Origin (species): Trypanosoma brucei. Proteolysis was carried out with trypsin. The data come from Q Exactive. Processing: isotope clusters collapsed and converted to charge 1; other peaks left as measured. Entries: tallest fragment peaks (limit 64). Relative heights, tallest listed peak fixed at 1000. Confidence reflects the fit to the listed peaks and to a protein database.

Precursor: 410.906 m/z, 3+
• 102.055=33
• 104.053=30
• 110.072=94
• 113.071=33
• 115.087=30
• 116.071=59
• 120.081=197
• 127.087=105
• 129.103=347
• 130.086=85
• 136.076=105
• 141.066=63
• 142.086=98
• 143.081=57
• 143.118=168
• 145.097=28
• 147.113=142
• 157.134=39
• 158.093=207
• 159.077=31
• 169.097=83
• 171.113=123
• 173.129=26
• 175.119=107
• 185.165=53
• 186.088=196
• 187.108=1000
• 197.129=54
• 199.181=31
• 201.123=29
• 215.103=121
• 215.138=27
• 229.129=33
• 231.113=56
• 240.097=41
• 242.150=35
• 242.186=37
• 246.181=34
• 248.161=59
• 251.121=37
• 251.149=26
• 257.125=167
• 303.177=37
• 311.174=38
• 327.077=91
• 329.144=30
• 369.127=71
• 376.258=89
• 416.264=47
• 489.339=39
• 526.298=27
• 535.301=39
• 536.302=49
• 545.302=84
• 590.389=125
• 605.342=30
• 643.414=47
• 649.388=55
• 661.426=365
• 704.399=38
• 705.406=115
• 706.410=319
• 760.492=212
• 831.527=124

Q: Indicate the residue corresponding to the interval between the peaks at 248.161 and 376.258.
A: Here the gap is 128.097, a match for lysine (K) with its residue mass of 128.095.

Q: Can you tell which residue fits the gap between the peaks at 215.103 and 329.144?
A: Delta = 114.041; match: asparagine (N) (residue mass 114.043).

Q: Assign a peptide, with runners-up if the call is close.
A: DVNAAVATIKTK, confident, 99%

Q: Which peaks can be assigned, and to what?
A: y1 147.11; y2 248.16; y3 376.26; y4 489.34; y5 590.39; y6 661.43; y7 760.49; y8 831.53; y8 2+ 416.26; b2 215.10; b3 329.14; y1-H2O 129.10; y1-NH3 130.09; y2-NH3 2+ 116.07; y6-H2O 643.41; a2 187.11; AAV internal 242.15; NAA internal 257.13

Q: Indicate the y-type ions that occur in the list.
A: y1, y2, y3, y4, y5, y6, y7 and y8.